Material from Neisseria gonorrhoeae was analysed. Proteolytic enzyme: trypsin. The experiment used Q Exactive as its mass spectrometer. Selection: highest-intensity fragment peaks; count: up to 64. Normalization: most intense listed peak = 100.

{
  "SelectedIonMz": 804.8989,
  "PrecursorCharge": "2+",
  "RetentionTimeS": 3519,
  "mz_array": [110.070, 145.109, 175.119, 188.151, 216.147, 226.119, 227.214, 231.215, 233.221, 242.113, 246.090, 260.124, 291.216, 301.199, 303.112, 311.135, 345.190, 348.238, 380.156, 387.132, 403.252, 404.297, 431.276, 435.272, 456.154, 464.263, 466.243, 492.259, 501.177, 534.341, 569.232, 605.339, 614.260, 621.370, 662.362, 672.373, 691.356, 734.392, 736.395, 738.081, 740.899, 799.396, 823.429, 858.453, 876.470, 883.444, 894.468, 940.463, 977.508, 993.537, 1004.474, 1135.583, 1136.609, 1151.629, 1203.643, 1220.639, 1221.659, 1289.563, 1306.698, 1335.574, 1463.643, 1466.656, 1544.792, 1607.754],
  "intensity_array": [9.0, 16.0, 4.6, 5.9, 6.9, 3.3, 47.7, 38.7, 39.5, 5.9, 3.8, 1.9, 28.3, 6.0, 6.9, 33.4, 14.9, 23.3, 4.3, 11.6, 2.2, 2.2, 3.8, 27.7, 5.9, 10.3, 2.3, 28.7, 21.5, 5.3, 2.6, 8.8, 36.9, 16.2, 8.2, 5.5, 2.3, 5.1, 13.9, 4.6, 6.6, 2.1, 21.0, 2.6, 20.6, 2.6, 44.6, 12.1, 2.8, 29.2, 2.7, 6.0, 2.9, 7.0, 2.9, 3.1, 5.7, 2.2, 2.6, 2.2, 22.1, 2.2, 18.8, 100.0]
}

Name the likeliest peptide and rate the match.
* (itraq4)-AEFIGFGTM(ox)M(ox)GK(itraq4), probability 0.90

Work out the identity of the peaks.
145.11 cleaved tag, 188.15 a1, 216.15 b1, 291.22 y1, 345.19 b2, 348.24 y2, 431.28 y3-CH4SO, 464.26 a3, 492.26 b3, 605.34 b4, 662.36 b5, 883.44 y7-CH4SO, 1004.47 y8

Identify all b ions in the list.
b1, b2, b3, b4 and b5.